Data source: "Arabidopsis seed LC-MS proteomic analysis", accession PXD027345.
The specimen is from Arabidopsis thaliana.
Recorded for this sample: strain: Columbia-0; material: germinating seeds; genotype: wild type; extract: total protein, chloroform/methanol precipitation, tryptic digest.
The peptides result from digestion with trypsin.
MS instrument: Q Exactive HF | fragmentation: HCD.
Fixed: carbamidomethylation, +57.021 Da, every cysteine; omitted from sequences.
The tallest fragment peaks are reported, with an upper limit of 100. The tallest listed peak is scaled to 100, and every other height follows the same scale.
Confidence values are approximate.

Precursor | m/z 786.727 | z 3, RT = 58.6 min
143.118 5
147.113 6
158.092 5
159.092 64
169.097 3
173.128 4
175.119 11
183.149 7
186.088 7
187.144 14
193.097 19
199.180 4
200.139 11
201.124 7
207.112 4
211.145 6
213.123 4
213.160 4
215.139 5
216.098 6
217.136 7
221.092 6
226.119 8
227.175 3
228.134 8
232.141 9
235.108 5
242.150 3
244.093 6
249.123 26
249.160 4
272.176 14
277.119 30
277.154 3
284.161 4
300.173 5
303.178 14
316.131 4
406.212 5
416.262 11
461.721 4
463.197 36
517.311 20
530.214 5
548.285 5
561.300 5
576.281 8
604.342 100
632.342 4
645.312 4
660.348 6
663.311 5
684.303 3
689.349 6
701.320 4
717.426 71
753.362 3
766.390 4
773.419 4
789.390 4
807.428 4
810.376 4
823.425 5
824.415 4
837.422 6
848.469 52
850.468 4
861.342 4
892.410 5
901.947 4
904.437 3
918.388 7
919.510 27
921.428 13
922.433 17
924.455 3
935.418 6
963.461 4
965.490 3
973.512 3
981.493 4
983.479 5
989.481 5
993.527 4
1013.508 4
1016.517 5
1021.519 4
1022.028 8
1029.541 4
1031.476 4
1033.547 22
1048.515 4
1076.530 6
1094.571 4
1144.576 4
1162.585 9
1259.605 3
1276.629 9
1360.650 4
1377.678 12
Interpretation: unidentified